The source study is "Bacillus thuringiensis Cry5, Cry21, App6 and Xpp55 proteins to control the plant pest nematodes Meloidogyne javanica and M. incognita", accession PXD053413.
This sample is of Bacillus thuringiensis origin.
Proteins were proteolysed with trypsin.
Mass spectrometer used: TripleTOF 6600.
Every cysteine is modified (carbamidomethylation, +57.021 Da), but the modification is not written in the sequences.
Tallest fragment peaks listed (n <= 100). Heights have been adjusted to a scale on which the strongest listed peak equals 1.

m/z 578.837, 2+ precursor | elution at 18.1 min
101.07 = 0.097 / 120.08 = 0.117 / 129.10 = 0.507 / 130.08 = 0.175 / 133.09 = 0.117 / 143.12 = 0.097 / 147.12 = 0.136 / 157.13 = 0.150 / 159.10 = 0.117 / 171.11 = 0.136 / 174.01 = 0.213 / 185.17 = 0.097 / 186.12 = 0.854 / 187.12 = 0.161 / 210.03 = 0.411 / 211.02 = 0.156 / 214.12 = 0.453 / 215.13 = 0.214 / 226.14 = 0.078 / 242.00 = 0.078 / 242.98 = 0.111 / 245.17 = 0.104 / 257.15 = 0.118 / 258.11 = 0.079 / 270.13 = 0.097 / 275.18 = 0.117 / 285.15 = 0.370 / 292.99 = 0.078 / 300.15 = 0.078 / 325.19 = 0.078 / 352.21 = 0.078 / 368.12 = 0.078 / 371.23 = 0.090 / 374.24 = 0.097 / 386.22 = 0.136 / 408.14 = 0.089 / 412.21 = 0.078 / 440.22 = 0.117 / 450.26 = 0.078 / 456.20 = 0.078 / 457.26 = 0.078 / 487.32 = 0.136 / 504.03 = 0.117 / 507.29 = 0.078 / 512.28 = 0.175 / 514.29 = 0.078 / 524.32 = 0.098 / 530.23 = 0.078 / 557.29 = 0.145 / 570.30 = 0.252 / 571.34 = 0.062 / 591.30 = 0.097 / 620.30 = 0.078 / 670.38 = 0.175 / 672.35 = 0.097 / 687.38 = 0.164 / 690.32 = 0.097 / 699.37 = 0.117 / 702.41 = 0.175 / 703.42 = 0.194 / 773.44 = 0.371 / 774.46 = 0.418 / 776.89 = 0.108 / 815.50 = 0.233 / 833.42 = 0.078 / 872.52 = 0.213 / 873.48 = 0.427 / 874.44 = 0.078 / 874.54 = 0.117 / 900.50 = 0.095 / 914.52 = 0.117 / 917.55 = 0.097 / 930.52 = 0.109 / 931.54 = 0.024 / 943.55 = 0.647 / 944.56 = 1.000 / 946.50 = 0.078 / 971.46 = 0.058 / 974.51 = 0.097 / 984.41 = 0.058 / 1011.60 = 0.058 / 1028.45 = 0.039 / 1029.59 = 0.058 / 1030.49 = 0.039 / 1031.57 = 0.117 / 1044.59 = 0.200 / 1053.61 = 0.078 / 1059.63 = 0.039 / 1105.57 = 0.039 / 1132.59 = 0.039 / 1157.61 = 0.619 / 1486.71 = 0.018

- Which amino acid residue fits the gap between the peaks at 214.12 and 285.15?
  Gap of 71.03 observed, consistent with residue mass 71.04 for alanine (A).

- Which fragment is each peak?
  y1 +K 147.12, y4 +VGA 374.24, y5 +L 487.32, y7 +SQ 702.41, y8 +A 773.44, y9 +V 872.52, y10 +A 943.55, b2 +NV 214.12, b3 +A 285.15, y1-H2O 129.10, a2 186.12, a3 257.15

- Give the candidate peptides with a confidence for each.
  1. NVAVASQLVGAK 99%

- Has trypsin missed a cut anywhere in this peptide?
  Missed cleavages: none.

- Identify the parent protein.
  dTDP-4-dehydrorhamnose reductase (BK774_21300, A0A9X6KF43), residues 86 to 97 (shared; other genes: 6).

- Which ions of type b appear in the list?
  b2 and b3.

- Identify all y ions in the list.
  y1, y4, y5, y7, y8, y9 and y10.